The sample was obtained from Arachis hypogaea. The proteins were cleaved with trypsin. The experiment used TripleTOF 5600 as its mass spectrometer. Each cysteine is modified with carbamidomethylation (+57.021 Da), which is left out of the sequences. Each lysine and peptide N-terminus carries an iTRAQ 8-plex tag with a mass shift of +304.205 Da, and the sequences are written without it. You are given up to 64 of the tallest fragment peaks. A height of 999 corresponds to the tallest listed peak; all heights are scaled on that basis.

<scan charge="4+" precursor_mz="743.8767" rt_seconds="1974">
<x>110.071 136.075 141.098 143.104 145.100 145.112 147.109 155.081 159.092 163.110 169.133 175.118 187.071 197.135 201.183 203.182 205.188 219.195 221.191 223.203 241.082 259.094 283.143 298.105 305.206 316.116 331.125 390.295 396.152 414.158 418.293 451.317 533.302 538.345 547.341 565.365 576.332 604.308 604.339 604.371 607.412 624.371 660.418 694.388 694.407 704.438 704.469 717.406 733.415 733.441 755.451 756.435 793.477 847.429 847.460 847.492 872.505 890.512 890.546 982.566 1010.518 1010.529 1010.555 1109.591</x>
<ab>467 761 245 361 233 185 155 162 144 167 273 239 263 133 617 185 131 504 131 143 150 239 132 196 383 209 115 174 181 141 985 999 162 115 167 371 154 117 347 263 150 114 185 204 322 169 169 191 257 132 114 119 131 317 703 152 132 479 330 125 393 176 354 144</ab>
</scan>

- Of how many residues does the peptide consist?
  21 residues in total.

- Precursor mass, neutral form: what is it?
  It comes to 2971.478 Da, via (m/z − 1.00728) × 4.

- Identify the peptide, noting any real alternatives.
  - IWENYVEGEEVSNGATPVENK: very high

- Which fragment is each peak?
    451.32 y1
  565.37 y2
  694.41 y3
  793.48 y4
  890.51 y5
  418.29 b1
  604.37 b2
  733.42 b3
  847.46 b4
  1010.53 b5
  1109.59 b6
  872.51 y5-H2O
  390.30 a1
  136.08 immonium Y
  159.09 immonium W

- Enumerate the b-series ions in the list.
  b1, b2, b3, b4, b5 and b6.

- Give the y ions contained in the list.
  y1, y2, y3, y4 and y5.

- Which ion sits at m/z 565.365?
  The peak at m/z 565.365 is assigned to y2, which represents the last 2 residues (NK), charge 1+.

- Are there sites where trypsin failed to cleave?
  Missed cleavages: none.